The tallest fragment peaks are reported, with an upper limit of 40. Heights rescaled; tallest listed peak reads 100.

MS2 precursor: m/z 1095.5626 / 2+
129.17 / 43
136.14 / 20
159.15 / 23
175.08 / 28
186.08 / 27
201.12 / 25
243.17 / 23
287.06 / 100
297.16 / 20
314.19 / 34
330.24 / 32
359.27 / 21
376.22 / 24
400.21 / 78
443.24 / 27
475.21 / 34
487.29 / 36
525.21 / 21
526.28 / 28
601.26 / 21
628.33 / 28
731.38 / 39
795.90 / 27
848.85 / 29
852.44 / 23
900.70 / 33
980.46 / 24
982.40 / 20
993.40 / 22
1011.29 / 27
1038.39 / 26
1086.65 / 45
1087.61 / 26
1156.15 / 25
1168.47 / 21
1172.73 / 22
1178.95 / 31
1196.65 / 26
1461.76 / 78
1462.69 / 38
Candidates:
- [+42.0106]-MLLSGGKPPAQEWFMVQTK (prob. 0.90)
Modified residues: acetylation on the N-terminus; Formula: C100H156N24O27S2; Precursor mass error: +4.3 ppm; Share of listed intensity explained: 54%; Bond coverage: 8 of 18; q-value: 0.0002
Fragment annotation: 129.17 = y1-18, 159.15 = immonium W, 287.06 = b2, 359.27 = y3-17, 376.22 = y3, 400.21 = b3, 475.21 = y4, 487.29 = b4, 526.28 = b5-18, 601.26 = b6, 731.38 = y12^2+, 795.90 = y13^2+, 852.44 = y15^2+, 1086.65 = precursor-18^2+, 1196.65 = y9, 1461.76 = y12, 1462.69 = y12 iso1

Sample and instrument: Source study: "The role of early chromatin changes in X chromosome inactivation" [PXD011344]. Organism: Mus musculus. Recorded for this sample: strain: TX1072 female embryonic stem cell line or derived clone; material: embryonic stem cell nuclear extract; extract: anti-FLAG immunoprecipitation, on-bead digest. Digested with trypsin. Instrument = Orbitrap Fusion; fragmentation = HCD. Fragment tolerance: 0.5 m/z.